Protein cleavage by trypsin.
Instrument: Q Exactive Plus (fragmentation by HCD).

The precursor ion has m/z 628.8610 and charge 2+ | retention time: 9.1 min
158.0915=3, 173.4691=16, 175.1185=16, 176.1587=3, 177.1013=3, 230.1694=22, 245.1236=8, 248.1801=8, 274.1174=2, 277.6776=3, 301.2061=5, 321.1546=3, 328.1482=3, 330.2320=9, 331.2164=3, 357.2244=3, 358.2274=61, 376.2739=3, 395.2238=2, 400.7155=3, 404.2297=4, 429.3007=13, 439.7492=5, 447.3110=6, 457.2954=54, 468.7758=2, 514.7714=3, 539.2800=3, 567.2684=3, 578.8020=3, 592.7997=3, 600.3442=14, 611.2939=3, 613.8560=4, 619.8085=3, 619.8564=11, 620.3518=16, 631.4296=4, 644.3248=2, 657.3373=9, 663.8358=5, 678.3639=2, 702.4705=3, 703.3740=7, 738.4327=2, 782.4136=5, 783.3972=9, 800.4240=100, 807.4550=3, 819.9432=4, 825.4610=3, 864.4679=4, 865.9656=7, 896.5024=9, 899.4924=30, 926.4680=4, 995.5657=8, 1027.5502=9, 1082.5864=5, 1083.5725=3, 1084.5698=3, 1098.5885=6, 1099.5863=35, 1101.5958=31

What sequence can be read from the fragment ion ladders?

The neutral mass calculated from the precursor m/z 628.8610 and charge 2+ is 1255.707 Da.

y series from the C-terminal end, starting value H2O + H+ (19.018):
y1 175.1185: +156.1007 = R
y 703.3740: +528.2555 = a stretch that the mass alone does not identify
y 800.4240: +97.0500 = P
y 899.4924: +99.0684 = V
Going from the last y ion to the whole peptide (MH+): 357.22 = Q with the terminal +229.16

Stepping through the b ions from the N-terminus, beginning from a proton (1.007):
b1 358.2274: +357.2201 = Q with the terminal +229.16
b2 457.2954: +99.0680 = V
b 738.4327: +281.1373 = a stretch that the mass alone does not identify
b 825.4610: +87.0283 = S
b 896.5024: +71.0414 = A
b 995.5657: +99.0633 = V
Gap between the last b ion and the whole peptide (MH+, less water): 243.14 = a gap that may be R + S (this step gives no order)

Given the precursor mass, the b ion at 738.4327 and the y ion at 703.3740 break bonds that are 184.08 apart: a gap that may be P + S (this step gives no order)
Given the precursor mass, the b ion at 995.5657 and the y ion at 175.1185 break bonds that are 87.04 apart: S

Putting the steps together: (+229.16)-QVP(184.08 Da)SAVSR. This is not a full sequence.

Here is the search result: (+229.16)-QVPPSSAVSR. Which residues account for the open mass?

184.08 Da is PS, whose residues add up to 184.085.
Calculated mass 1255.709 Da; observed 1255.707 Da.

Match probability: 99%
Fragment annotation:
| m/z | ion |
|---|---|
| 158.0915 | y1-NH3 |
| 175.1185 | y1 |
| 230.1694 | intact tag |
| 245.1236 | y2-NH3 |
| 330.2320 | a1 |
| 358.2274 | b1 |
| 400.7155 | y8++ |
| 429.3007 | a2 |
| 457.2954 | b2 |
| 539.2800 | int. PPSSAV |
| 619.8564 | parent-H2O++ |
| 620.3518 | parent-NH3++ |
| 703.3740 | y7 |
| 738.4327 | b5 |
| 782.4136 | y8-H2O |
| 783.3972 | y8-NH3 |
| 800.4240 | y8 |
| 807.4550 | b6-H2O |
| 825.4610 | b6 |
| 896.5024 | b7 |
| 899.4924 | y9 |
| 995.5657 | b8 |